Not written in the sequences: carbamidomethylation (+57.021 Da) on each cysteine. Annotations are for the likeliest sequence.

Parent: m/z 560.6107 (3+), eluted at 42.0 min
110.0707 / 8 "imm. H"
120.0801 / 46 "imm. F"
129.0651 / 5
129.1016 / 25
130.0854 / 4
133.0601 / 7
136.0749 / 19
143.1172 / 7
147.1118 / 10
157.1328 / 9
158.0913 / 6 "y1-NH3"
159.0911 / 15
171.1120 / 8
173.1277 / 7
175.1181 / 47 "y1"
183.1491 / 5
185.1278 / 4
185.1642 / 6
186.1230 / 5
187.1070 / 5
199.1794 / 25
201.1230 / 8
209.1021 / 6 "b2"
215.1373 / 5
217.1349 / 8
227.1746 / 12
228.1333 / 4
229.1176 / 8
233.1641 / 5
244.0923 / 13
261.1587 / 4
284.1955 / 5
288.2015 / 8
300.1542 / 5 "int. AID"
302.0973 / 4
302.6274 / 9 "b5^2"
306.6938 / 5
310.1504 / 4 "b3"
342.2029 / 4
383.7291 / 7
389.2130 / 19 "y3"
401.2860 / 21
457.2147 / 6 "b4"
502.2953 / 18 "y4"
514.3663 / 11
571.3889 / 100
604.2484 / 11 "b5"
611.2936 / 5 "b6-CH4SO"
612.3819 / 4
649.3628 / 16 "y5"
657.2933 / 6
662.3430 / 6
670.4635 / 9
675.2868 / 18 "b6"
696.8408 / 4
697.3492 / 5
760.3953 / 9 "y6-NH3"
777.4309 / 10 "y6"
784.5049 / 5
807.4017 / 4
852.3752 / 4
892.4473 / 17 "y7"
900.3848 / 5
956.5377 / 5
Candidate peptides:
1. AHTFM[Oxidation]AIDQFIVDR: secure
Formula: C75H114N20O22S; Mass error: -2.1 ppm; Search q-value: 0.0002

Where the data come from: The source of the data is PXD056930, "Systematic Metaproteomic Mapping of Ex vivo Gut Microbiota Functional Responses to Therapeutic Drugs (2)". The study tests how 312 therapeutic compounds affect the metaproteomes of six ex vivo cultured human gut microbiota, looking at functional redundancy and antimicrobial resistance proteins. This deposit holds two label-free runs from the drug-screen plates. Protease used: trypsin. Setup: Orbitrap Exploris 480, HCD.